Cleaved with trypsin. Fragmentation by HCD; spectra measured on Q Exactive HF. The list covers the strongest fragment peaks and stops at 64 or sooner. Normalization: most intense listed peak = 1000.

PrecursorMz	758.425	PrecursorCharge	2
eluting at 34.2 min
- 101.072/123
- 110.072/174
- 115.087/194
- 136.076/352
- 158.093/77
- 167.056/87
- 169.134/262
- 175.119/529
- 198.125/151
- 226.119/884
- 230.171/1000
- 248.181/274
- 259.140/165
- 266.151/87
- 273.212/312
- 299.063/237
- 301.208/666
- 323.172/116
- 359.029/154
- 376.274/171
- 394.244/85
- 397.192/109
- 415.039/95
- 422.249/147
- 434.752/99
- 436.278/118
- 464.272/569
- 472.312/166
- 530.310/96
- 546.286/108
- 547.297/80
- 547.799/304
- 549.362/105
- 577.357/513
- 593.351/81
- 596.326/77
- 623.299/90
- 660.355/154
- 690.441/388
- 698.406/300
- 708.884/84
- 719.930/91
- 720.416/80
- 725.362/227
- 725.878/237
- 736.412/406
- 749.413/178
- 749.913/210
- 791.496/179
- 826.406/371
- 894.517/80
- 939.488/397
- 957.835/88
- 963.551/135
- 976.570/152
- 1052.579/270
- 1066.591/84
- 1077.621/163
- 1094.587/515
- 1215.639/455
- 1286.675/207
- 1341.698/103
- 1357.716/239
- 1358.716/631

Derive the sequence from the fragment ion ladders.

A precursor at m/z 758.425 with charge 2+ means a neutral mass of 1514.835 Da.

y fragments, read from the C-terminus, starting with one water and one proton (19.018):
y1 175.119: +156.101 = R
y? 725.362: +550.243 = residues left unassigned
y? 826.406: +101.044 = T
y? 939.488: +113.082 = L/I
y? 1052.579: +113.091 = L/I
y? 1215.639: +163.060 = Y
Spacing between the final y ion and MH+: 300.20 = A with the terminal +229.16

From a start of one proton (1.007), the b ions read from the N-terminal end:
b1 301.208: +300.201 = A with the terminal +229.16
b2 464.272: +163.064 = Y
b3 577.357: +113.085 = L/I
b4 690.441: +113.084 = L/I
b5 791.496: +101.055 = T
b7 976.570: +185.074 = a gap, perhaps A + N, or G + Q
b8 1077.621: +101.051 = T
From the last b ion to the whole peptide (MH+ - H2O): 420.21 = residues left unassigned

Joining the ladders at b 1077.621 and y 175.119: 264.11 = a gap, perhaps T + Y

Reading, N- to C-terminus: (+229.16)-AYLLT[gap 185.074]T[gap 264.11]R (unresolved stretches are given as masses). L is written for L/I.

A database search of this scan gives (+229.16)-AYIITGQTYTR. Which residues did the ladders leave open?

- GQ: calculated 185.080, observed 185.074
- YT: calculated 264.111, observed 264.11
Calculated mass 1514.830 Da; observed 1514.835 Da.

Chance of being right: 99%
Matched peaks: Imm-Q at 101.072 | Imm-Y at 136.076 | y1-NH3 at 158.093 | y1 at 175.119 | intact tag at 230.171 | y2-NH3 at 259.140 | a1 at 273.212 | b1 at 301.208 | a2 at 436.278 | b2 at 464.272 | a3 at 549.362 | b3 at 577.357 | b4 at 690.441 | y6 at 725.362 | prec-H2O^2+ at 749.413 | prec-NH3^2+ at 749.913 | b5 at 791.496 | y7 at 826.406 | y8 at 939.488 | b7 at 976.570 | y9 at 1052.579 | b8 at 1077.621 | y10 at 1215.639